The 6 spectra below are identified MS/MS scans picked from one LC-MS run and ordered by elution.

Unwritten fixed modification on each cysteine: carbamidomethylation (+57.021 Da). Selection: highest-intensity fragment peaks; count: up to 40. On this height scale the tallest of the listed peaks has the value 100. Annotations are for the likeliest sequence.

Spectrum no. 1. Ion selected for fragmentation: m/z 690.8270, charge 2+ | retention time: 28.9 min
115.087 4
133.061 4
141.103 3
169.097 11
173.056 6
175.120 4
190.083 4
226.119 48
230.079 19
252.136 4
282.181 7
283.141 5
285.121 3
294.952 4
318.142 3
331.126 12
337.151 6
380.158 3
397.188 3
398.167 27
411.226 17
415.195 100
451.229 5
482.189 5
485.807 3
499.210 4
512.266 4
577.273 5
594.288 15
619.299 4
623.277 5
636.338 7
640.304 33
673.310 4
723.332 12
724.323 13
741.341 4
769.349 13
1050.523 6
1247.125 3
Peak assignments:
y1 133.061
y2 190.083
y3 318.142
y4 415.195
y6 640.304
y7 769.349
y10 1050.523
b2 230.079
b3 331.126
b5 499.210
b7 741.341
y2-NH3 173.056
y4-NH3 398.167
y6-NH3 623.277
b5-NH3 482.189
b6-H2O 594.288
b7-H2O 723.332
b7-NH3 724.323
internal-PA-CO 141.103
internal-PA 169.097
internal-PQ 226.119
internal-PAL 282.181
internal-PQG 283.141
internal-PALE 411.226
internal-PQPQ 451.229
internal-PALEPQ 636.338
Matches:
1) DNTPALEPQPQGN | 0.99
PTMs: none
Precursor error: +5.6 ppm
Protein match: Sialic acid-binding Ig-like lectin 10 (SIGLEC10, Q96LC7)
Precursor neutral mass: 1379.639 Da
Order taken from the database: D1-N2, P4-A5, P8-Q9

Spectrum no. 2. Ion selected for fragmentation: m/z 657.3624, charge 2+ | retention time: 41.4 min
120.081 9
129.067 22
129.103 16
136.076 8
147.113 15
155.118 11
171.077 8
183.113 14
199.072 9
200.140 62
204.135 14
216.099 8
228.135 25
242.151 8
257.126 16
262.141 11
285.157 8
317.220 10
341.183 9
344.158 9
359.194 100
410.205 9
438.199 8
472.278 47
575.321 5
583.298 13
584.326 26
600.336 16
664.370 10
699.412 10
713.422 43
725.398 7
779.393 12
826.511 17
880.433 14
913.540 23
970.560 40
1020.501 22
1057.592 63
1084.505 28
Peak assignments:
y1 147.113
y2 262.141
y3 359.194
y4 472.278
y5 600.336
y6 713.422
y7 826.511
y8 913.540
y9 970.560
y10 1057.592
b2 129.067
b3 257.126
b4 344.158
y1-H2O 129.103
y3-H2O 341.183
y11-H2O(2+) 584.326
internal-QS 216.099
internal-LQ 242.151
Matches:
1) GAQSGSILQLPDK | 0.99
PTMs: none
Precursor error: +8.8 ppm
Protein match: Sialic acid-binding Ig-like lectin 10 (SIGLEC10, Q96LC7)
Precursor neutral mass: 1312.710 Da
Order taken from the database: G1-A2

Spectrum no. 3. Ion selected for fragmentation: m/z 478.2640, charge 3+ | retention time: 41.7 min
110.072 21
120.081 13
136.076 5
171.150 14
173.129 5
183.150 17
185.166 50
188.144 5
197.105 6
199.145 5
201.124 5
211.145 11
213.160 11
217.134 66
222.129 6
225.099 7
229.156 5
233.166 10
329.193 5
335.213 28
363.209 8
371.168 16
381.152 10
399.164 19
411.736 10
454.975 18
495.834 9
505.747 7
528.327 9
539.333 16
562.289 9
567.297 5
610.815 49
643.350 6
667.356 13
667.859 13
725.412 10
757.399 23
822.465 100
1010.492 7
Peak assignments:
y2 229.156
y5 539.333
y6 725.412
y6(2+) 363.209
y7 822.465
y7(2+) 411.736
y10(2+) 567.297
y11(2+) 610.815
y12(2+) 667.356
b2 213.160
y2-H2O 211.145
a2 185.166
internal-LS-CO 173.129
internal-SH-CO 197.105
internal-LS 201.124
internal-SH 225.099
internal-SSSH 399.164
imm. H 110.072
y12(2+)+i 667.859
Matches:
1) VLSSSHPWGPRPL | 0.99
PTMs: none
Precursor error: +5.5 ppm
Protein match: Sialic acid-binding Ig-like lectin 10 (SIGLEC10, Q96LC7)
Precursor neutral mass: 1431.770 Da
Order taken from the database: S4-H6, G9-R11, P12-L13

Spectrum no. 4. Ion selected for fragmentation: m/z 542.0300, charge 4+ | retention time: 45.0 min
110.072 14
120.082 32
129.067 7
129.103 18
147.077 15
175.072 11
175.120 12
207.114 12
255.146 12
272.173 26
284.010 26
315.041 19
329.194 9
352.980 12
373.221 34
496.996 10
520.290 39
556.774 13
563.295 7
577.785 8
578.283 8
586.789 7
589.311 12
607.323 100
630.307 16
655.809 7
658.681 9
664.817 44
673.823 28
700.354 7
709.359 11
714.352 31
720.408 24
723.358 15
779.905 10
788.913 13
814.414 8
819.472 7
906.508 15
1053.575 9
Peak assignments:
y1 175.120
y2 272.173
y3 373.221
y4 520.290
y5 607.323
y6 720.408
y7 819.472
y8 906.508
y9 1053.575
y14(2+) 788.913
b2 175.072
b11(2+) 556.774
b12(2+) 630.307
b13(2+) 673.823
b14(2+) 723.358
b15(2+) 779.905
y2-NH3 255.146
y5-H2O 589.311
b13-H2O(2+) 664.817
b14-H2O(2+) 714.352
b16-H2O(2+) 814.414
a2 147.077
imm. H 110.072
imm. F 120.082
Matches:
1) SSQGTKPTTSHFSVLSFTPR | 0.90
PTMs: none
Precursor error: -0.2 ppm
Protein match: Sialic acid-binding Ig-like lectin 10 (SIGLEC10, Q96LC7)
Precursor neutral mass: 2164.091 Da
Order taken from the database: Q3-K6, P7-H11

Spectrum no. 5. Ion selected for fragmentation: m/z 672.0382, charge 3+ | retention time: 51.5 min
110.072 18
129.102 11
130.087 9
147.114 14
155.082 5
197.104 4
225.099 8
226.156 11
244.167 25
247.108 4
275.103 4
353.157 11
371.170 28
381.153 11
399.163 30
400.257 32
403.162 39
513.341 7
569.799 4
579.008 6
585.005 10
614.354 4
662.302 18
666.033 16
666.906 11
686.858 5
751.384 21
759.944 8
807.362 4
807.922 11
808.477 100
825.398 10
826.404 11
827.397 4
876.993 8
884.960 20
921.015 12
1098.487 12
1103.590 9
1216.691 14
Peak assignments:
y1 147.114
y4 400.257
y5 513.341
y13(2+) 666.906
y14(2+) 759.944
y15(2+) 808.477
y16(2+) 876.993
y16(3+) 585.005
b4 399.163
b13(2+) 686.858
b14(2+) 751.384
b15(2+) 807.922
b17(2+) 884.960
y1-H2O 129.102
y1-NH3 130.087
b4-H2O 381.153
a4 371.170
precursor-H2O(3+) 666.033
internal-GP 155.082
internal-SH-CO 197.104
internal-SH 225.099
imm. H 110.072
Matches:
1) SSSHPWGPRPLGLELPGVK | 0.99
PTMs: none
Precursor error: +6.5 ppm
Protein match: Sialic acid-binding Ig-like lectin 10 (SIGLEC10, Q96LC7)
Precursor neutral mass: 2013.093 Da
Order taken from the database: G7-L13, P16-G17

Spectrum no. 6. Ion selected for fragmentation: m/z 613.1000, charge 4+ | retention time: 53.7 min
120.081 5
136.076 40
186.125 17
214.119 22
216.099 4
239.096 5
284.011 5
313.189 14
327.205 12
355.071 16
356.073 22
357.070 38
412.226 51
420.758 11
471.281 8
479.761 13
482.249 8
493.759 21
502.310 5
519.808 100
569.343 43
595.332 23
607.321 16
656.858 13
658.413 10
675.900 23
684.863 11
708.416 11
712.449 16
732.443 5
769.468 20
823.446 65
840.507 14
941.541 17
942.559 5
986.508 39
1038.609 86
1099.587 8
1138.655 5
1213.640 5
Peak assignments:
y4 502.310
y6 712.449
y7 769.468
y8 840.507
y8(2+) 420.758
y9(2+) 471.281
y10 1038.609
y10(2+) 519.808
y11(2+) 569.343
y13(2+) 675.900
y14(2+) 732.443
b4 482.249
b5 595.332
b6 708.416
b7 823.446
b7(2+) 412.226
b8 986.508
b8(2+) 493.759
b9 1099.587
b10 1213.640
b10(2+) 607.321
b11(2+) 656.858
internal-NV-CO 186.125
internal-NV 214.119
internal-NVV 313.189
internal-INV 327.205
imm. Y 136.076
Matches:
1) RHSTILDYINVVPTAGPLAQKR | 0.99
PTMs: none
Precursor error: +4.4 ppm
Protein match: Sialic acid-binding Ig-like lectin 10 (SIGLEC10, Q96LC7)
Precursor neutral mass: 2448.371 Da
Order taken from the database: R1-T4, P17-L18, A19-R22

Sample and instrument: The sample derives from Homo sapiens. Which fragmentation method? HCD.